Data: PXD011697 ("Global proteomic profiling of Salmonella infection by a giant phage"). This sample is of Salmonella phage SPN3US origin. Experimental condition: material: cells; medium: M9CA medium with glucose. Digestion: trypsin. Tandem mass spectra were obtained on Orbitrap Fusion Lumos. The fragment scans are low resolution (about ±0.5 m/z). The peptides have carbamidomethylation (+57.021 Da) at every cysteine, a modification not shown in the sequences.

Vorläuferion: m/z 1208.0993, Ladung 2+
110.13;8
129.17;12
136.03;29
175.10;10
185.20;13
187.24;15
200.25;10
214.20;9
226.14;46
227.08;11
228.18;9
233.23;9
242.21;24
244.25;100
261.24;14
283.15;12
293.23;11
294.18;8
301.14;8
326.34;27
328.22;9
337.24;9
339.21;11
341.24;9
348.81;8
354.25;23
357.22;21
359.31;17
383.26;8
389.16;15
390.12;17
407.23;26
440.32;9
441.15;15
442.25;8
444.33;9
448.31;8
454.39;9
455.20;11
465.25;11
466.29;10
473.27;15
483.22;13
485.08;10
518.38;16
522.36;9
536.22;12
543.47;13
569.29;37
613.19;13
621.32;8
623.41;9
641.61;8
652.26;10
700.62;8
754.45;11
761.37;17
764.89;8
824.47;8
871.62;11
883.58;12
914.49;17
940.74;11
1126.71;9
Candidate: QDYEPQGASVTILVSEEPIDPK
How sure: 90%
Modifications: none
Formula: C106H167N25O39
Error: -0.5 ppm
Matched intensity: 40%
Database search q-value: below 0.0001
Order not fixed by the main ion series: Q1-Y3, P5-Q6, G7-I12, L13-V14, S15-E17, P18-I19, P21-K22
What each peak is:
244.25	y(2)
359.31	y(3)
569.29	y(5)
914.49	y(8)
1126.71	y(10)
940.74	y(18)^2
407.23	b(3)
536.22	b(4)
761.37	b(6)
129.17	y(1)-H2O
341.24	y(3)-H2O
389.16	b(3)-H2O
390.12	b(3)-NH3
226.14	b(2)-H2O or y(2)-H2O
136.03	immonium Y